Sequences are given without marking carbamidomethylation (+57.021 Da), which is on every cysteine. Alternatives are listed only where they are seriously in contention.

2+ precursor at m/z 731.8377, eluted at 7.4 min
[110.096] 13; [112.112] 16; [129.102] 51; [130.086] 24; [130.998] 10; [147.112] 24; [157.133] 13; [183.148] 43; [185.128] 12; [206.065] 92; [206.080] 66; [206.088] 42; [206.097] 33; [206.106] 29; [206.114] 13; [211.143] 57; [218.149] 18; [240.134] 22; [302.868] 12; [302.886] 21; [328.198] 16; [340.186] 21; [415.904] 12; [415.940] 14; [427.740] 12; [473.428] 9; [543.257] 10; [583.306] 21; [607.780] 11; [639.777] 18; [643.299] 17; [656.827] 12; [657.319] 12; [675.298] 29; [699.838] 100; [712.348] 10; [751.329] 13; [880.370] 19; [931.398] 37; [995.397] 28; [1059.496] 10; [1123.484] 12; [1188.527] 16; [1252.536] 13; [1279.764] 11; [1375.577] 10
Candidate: [Delta:H(2)C(2)]-LAEKDEEM[Oxidation]EQAK
Confidence: possible
Matched peaks: y1 147.112, y2 218.149, y6 751.329, y7 880.370, y8 995.397, y9 1123.484, y10 1252.536, b2 211.143, b3 340.186, b5 583.306, b6 712.348, y1-H2O 129.102, y1-NH3 130.086, y3-H2O 328.198, y8-CH4SO 931.398, y9-CH4SO 1059.496, y10-CH4SO 1188.527, a1 112.112, a2 183.148, prec-CH4SO²⁺ 699.838

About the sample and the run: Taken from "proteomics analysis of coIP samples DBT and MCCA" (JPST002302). Species of origin: Mus musculus. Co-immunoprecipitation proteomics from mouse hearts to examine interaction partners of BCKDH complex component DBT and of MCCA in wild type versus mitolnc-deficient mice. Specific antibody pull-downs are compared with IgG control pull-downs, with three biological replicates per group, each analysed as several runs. Recorded for this sample: genotype: wild type; treatment: anti-MCCA antibody pull-down. Cleaved with trypsin. MS/MS on Q Exactive, fragmentation by HCD.